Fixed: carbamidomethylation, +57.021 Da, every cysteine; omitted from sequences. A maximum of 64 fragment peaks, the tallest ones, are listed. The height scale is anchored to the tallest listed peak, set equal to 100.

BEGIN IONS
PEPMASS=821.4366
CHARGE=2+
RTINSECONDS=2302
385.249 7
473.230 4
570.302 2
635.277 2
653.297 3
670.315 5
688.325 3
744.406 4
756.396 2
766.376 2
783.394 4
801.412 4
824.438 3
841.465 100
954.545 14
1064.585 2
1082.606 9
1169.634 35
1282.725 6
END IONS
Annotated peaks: 385.249 [y3], 473.230 [b5], 670.315 [b7-H2O], 688.325 [b7], 744.406 [y6], 783.394 [b8-H2O], 801.412 [b8], 824.438 [y7-NH3], 841.465 [y7], 954.545 [y8], 1064.585 [y9-H2O], 1082.606 [y9], 1169.634 [y10], 1282.725 [y11]
Likeliest peptide: TSGNLSQIPPFDIPR - near certain
Formula: C73H116N20O23 | Calculated mass: 1640.8522 Da | Precursor mass error: +3.9 ppm | Matched intensity: 95% | Backbone bonds with an ion: 7 of 14 | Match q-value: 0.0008 | Residues whose order the peaks leave open: T1-N4, P10-D12, I13-R15

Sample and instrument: Sample: Arabidopsis thaliana. Recorded for this sample: strain: Col-0; time: 2.5 weeks growth; medium: soil, 16 hour photoperiod. The proteins were cleaved with trypsin. Measurements were performed with Q Exactive as the instrument.